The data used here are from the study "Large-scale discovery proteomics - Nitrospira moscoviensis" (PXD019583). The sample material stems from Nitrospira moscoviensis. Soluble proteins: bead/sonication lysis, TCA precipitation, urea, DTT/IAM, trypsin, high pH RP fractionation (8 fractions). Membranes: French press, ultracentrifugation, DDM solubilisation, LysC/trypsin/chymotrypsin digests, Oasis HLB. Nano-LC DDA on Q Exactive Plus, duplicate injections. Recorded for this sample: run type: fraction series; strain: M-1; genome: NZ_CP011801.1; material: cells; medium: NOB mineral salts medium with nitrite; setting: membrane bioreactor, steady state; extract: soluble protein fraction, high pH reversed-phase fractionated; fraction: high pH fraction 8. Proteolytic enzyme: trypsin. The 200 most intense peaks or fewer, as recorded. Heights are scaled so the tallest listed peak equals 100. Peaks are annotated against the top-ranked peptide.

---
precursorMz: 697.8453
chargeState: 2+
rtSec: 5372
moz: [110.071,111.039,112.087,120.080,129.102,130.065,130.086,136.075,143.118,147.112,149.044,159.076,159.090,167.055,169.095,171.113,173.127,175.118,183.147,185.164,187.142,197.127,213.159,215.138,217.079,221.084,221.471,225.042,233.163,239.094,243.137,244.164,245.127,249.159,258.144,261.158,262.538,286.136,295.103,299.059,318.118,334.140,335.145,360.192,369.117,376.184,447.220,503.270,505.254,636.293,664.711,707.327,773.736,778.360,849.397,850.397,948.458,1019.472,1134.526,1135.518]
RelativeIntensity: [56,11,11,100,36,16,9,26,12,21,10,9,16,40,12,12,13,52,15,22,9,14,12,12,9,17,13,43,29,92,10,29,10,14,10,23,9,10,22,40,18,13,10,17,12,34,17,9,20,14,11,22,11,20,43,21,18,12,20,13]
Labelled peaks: {"175.118": "y1", "505.254": "y4", "636.293": "y5", "707.327": "y6", "778.360": "y7", "849.397": "y8", "948.458": "y9", "1134.526": "y11", "261.158": "b2", "376.184": "b3", "447.220": "b4", "318.118": "y2-NH3", "233.163": "a2", "286.136": "int. DAV", "334.140": "int. FDA", "112.087": "immonium R-NH3", "120.080": "immonium F", "850.397": "y8 M+1"}
Best candidate: LFDAVAAAMGIC[Carbamidomethyl]R
Confidence in the match: confident
Mods: carbamidomethylation on C12
Molecular formula: C60H99N17O17S2
Calculated monoisotopic mass: 1393.6846 Da
Source protein: Carbamoyltransferase (hypF, A0A088NA18)
Measured neutral mass: 1393.676 Da
Order taken from the database: L1-F2, G10-C12